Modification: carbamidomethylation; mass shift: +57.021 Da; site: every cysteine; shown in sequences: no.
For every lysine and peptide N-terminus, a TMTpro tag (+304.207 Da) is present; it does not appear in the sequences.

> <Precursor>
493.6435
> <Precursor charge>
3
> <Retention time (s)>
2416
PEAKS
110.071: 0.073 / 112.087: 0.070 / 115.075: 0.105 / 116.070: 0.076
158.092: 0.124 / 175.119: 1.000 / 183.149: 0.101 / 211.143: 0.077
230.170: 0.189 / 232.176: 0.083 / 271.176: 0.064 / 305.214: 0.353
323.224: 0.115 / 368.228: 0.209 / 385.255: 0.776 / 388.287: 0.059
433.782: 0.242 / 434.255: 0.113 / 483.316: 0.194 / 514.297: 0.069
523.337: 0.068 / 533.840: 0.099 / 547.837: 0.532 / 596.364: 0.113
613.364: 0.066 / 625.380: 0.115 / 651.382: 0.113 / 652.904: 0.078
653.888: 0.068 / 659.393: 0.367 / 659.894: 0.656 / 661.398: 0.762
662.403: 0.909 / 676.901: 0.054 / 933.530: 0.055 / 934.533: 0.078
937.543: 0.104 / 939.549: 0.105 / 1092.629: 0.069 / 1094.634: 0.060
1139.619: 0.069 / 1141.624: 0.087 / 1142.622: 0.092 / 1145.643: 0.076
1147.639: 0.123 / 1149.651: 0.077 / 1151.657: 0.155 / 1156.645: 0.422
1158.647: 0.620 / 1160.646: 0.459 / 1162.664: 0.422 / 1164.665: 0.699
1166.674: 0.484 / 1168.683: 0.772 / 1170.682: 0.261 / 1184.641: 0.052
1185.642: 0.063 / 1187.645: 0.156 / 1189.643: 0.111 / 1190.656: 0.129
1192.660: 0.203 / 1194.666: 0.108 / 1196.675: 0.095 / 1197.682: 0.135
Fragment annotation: y(1) at 175.119, y(3) at 385.255, y(4) at 514.297, y(5) at 613.364, y(6)^2 at 523.337, b(1) at 434.255, b(2)^2 at 433.782, b(3)^2 at 483.316, b(4)^2 at 547.837, b(5)^2 at 596.364, b(6)^2 at 652.904, y(1)-NH3 at 158.092, y(2)-NH3 at 271.176, y(3)-NH3 at 368.228, immonium R-NH3 at 112.087, intact tag at 305.214
Interpretation: Q(deam)KVEPLR [99%]
PTMs: deamidation on Q1
Formula: C54[13C]14H117N13[15N]4O18
Intensity explained: 28%
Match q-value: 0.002

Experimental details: The sample analysed here came from Homo sapiens. The peptides come from proteins digested with trypsin. For these measurements the instrument was Orbitrap Exploris 480 and fragmentation was done by HCD.